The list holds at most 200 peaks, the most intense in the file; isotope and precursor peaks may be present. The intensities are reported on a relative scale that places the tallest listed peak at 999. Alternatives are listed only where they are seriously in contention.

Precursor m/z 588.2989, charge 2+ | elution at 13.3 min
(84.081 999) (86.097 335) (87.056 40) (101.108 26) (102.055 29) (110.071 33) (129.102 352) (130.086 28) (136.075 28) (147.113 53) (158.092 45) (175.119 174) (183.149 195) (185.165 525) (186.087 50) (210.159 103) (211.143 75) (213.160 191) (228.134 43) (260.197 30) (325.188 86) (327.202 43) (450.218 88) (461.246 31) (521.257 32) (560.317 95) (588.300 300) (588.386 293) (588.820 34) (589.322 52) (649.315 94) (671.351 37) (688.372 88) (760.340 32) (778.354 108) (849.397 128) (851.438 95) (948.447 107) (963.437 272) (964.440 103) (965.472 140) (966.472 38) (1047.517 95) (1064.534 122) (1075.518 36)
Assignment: VLNAEQASTDK
Match probability: 0.99
Chemical formula: C48H82N14O20; Calculated mass: 1174.5830 Da; Matched intensity: 64%; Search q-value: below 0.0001; Measured neutral mass: 1174.583 Da; Order taken from the database: V1-L2, S8-D10
Peak labels:
84.081 immonium K-NH3
86.097 immonium L/I
87.056 immonium N
101.108 immonium K
102.055 immonium E
129.102 y1-H2O
130.086 y1-NH3
147.113 y1
185.165 a2
213.160 b2
327.202 b3
450.218 y4
521.257 y5
588.300 precursor++
649.315 y6
760.340 y7-H2O
778.354 y7
849.397 y8
963.437 y9
964.440 y9 13C

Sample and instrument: This sample is of Myxococcus xanthus DK 1622 origin. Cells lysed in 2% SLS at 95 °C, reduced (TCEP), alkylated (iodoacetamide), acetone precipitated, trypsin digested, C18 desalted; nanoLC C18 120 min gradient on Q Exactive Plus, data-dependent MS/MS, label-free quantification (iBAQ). The sample: strain: DK1622 derivative. The proteins underwent trypsin digestion.